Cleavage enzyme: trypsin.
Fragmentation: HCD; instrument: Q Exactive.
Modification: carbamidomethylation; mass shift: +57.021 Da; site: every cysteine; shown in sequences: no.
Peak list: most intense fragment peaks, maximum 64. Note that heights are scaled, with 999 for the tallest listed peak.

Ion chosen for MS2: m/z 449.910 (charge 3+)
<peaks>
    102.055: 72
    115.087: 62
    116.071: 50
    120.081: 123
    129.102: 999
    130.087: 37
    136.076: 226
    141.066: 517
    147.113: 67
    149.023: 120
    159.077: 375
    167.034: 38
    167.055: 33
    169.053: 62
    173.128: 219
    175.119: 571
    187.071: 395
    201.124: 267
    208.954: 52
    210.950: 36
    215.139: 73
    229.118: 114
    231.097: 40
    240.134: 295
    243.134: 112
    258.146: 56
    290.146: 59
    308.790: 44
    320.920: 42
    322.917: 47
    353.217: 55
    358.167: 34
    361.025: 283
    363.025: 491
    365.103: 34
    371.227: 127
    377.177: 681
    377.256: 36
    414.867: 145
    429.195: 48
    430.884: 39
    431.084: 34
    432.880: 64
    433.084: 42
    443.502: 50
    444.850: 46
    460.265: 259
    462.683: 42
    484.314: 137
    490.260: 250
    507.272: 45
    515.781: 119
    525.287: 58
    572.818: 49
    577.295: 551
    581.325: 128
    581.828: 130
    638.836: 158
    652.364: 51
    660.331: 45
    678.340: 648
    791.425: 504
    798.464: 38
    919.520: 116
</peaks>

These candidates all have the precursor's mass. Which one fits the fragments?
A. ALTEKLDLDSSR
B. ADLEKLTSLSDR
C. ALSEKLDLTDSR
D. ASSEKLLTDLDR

B
A count of matched b and y ions gives 3 for A, 13 for B, 3 for C and 4 for D.

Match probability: 99%
Matched peaks: imm E (102.055); a(2) (159.077); int(SL-CO) (173.128); y(1) (175.119); b(2) (187.071); int(SL) (201.124); int(LT) (215.139); int(DL) (229.118); int(EK-H2O) (240.134); int(LE) (243.134); int(EK) (258.146); y(2) (290.146); int(LEK-H2O) (353.217); int(LEK) (371.227); y(3) (377.177); b(4) (429.195); y(8)++ (460.265); int(LEKL) (484.314); y(4) (490.260); y(9)-H2O++ (515.781); y(10)-NH3++ (572.818); y(5) (577.295); y(10)++ (581.325); y(10)++ iso1 (581.828); y(11)++ (638.836); b(6)-H2O (652.364); y(6)-H2O (660.331); y(6) (678.340); y(7) (791.425); y(8) (919.520)